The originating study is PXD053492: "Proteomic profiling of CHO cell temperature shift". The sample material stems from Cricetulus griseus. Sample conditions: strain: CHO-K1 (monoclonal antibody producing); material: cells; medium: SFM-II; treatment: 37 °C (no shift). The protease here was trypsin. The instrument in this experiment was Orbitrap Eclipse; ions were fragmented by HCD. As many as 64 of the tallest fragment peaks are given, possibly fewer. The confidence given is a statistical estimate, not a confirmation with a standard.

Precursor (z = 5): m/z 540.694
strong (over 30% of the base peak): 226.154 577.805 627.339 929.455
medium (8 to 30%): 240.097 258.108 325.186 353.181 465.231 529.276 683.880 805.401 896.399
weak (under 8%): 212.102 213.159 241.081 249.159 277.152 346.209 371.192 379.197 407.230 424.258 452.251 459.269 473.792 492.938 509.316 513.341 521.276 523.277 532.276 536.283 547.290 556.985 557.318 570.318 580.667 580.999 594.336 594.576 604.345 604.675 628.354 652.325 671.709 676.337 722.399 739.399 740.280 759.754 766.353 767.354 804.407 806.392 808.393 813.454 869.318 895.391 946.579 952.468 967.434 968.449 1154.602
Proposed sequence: AAPSPPPAEAAAPKPEAEAPAKHPGVLK
Est. probability: 90%
Modified residues: none; Chemical formula: C122H195N33O36; Calculated monoisotopic mass: 2698.4442 Da; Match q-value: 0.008; Neutral mass: 2698.434 Da
Peaks accounted for:
* 722.399 = y14++
* 952.468 = b21-H2O++
* 604.675 = y18+++ iso1
* 557.318 = y16+++ iso1
* 604.345 = y18+++
* 473.792 = y9++
* 580.999 = y17+++ iso1
* 946.579 = y9+
* 556.985 = y16+++
* 521.276 = b6+
* 580.667 = y17+++
* 509.316 = y10++
* 513.341 = y5+